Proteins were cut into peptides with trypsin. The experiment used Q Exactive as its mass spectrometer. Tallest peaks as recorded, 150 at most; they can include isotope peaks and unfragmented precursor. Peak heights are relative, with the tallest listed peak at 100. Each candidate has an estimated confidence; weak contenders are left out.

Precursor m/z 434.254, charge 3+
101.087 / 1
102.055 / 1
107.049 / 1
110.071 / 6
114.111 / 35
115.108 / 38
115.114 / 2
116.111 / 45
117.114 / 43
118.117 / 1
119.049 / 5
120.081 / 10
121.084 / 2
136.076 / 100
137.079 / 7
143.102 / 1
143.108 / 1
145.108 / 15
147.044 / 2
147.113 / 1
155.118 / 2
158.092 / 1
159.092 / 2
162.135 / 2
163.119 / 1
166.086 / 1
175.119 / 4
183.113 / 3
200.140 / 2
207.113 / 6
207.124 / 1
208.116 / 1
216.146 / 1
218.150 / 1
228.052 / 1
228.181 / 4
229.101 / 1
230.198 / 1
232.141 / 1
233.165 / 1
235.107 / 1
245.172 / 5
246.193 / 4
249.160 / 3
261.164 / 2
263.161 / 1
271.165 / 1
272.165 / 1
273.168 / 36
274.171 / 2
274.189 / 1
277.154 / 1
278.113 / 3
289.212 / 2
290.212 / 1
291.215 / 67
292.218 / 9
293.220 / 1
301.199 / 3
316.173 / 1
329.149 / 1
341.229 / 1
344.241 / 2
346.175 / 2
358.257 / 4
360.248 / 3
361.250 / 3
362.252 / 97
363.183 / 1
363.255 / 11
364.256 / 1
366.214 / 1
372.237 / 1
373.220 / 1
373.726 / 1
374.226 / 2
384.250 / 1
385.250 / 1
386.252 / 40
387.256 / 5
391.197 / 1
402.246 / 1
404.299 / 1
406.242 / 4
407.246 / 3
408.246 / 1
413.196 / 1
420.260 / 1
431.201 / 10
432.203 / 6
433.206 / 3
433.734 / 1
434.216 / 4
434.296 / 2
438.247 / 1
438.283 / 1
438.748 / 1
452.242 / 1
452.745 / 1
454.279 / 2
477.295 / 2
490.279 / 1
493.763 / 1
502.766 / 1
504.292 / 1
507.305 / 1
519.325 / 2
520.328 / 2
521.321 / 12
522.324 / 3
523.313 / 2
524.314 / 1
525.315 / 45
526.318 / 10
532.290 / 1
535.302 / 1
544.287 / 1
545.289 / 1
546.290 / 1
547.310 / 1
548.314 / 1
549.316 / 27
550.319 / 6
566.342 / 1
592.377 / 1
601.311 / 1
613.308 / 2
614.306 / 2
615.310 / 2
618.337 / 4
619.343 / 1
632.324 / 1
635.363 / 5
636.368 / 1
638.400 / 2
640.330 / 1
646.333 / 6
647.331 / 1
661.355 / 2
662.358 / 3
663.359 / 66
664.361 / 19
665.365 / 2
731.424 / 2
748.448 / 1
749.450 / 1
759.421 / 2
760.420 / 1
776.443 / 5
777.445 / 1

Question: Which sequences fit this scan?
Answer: [iTRAQ4plex]-QLYNIYAK[iTRAQ4plex]
Reliability: firm, 99%
Alternatives: none in contention

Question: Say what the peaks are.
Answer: tag reporter at 114.111, tag reporter at 115.108, tag reporter at 115.114, tag reporter at 116.111, tag reporter at 117.114, tag reporter iso1 at 118.117, Y immonium at 136.076, Y immonium iso1 at 137.079, cleaved tag at 145.108, internal YA-CO at 207.113, internal YA-CO iso1 at 208.116, internal YA at 235.107, a1 at 245.172, internal LY-CO at 249.160, y3²⁺ at 263.161, b1 at 273.168, b1 iso1 at 274.171, y1-NH3 at 274.189, internal LY at 277.154, internal YN at 278.113, y1 at 291.215, y1 iso1 at 292.218, y1 iso2 at 293.220, y2-H2O at 344.241, a2 at 358.257, y2 at 362.252, y2 iso1 at 363.255, y2 iso2 at 364.256, b2 at 386.252, b2 iso1 at 387.256, internal LYN at 391.197, y3-H2O at 507.305, a3 at 521.321, a3 iso1 at 522.324, y3 at 525.315, y3 iso1 at 526.318, b3-NH3 at 532.290, b3 at 549.316, b3 iso1 at 550.319, a4 at 635.363, a4 iso1 at 636.368, y4 at 638.400, b4-NH3 at 646.333, b4-NH3 iso1 at 647.331, b4 at 663.359, b4 iso1 at 664.361, b4 iso2 at 665.365, a5 at 748.448, a5 iso1 at 749.450, b5-NH3 at 759.421, b5-NH3 iso1 at 760.420, b5 at 776.443, b5 iso1 at 777.445

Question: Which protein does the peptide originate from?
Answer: ATP-dependent Clp protease proteolytic subunit, mitochondrial (Clpp, O88696), residues 200 to 207.